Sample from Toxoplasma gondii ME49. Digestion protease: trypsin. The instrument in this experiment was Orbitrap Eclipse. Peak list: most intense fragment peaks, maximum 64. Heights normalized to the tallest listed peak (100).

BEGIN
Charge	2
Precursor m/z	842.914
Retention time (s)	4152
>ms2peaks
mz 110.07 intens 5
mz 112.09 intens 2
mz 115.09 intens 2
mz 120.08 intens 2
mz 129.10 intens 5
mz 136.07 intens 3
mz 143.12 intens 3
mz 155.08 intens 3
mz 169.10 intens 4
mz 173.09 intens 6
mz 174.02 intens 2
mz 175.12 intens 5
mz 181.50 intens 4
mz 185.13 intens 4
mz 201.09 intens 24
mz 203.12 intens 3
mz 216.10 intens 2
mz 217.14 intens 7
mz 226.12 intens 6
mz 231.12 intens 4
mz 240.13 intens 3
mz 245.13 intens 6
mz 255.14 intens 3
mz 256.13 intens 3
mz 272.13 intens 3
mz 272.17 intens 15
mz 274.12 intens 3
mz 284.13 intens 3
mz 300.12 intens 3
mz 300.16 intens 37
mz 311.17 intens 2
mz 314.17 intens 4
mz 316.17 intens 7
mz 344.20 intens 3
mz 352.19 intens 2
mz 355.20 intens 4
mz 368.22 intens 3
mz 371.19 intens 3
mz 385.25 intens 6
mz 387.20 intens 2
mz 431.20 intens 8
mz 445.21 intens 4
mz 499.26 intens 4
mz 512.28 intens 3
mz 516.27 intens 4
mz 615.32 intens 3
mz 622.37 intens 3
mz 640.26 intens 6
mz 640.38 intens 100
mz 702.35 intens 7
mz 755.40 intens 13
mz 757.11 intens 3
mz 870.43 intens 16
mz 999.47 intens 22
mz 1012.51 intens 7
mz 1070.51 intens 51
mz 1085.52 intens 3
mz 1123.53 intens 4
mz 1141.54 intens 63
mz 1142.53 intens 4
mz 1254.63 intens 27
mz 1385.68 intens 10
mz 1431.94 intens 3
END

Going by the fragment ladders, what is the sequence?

Precursor: m/z 842.914; charge: 2+; neutral mass: 1683.813 Da.

y fragments, read from the C-terminus, starting with one water and one proton (19.018):
y1 175.12: +156.10 = R
y2 272.17: +97.05 = P
y3 385.25: +113.08 = L/I
y? 640.38: +255.13 = a gap, not read here
y? 755.40: +115.02 = D
y? 870.43: +115.03 = D
y? 999.47: +129.04 = E
y? 1070.51: +71.04 = A
y? 1141.54: +71.03 = A
y? 1254.63: +113.09 = L/I
y? 1385.68: +131.05 = M
From the last y ion to the intact peptide (MH+): 299.14 = a gap, not read here

b ions: N-terminus first, starting mass one proton (1.007):
b2 201.09: +200.08 = a gap (could be A + E, in either order)
b3 300.16: +99.07 = V
b4 431.20: +131.04 = M
b6 615.32: +184.12 = a gap (could be A + L/I, in either order)

The steps fix {200.08}VMLAAEDD{255.13}LPR, where a mass stands for residues that they leave open. L = Leu or Ile.

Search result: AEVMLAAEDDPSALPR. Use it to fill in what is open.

200.08 Da is AE, whose residues add up to 200.080.
255.13 Da is PSA, whose residues add up to 255.122.
The peptide's calculated mass is 1683.814 Da.

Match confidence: very strong
Ion assignments:
| m/z | ion |
|---|---|
| 640.38 | y6 |
| 1141.54 | y11 |
| 1070.51 | y10 |
| 300.16 | b3 |
| 1254.63 | y12 |
| 201.09 | b2 |
| 999.47 | y9 |
| 870.43 | y8 |
| 272.17 | y2 |
| 755.40 | y7 |
| 1385.68 | y13 |
| 431.20 | b4 |
| 217.14 | internal ML-CO |
| 316.17 | internal MLA |
| 173.09 | a2 |
| 245.13 | internal ML |
| 385.25 | y3 |
| 175.12 | y1 |
| 231.12 | internal VM |
| 185.13 | internal LA |
| 1123.53 | y11-H2O |
| 300.12 | internal DPS |
| 255.14 | y2-NH3 |
| 256.13 | internal PSA |
| 615.32 | b6 |
| 622.37 | y6-H2O |
| 203.12 | internal VM-CO |
| 112.09 | imm(R-NH3) |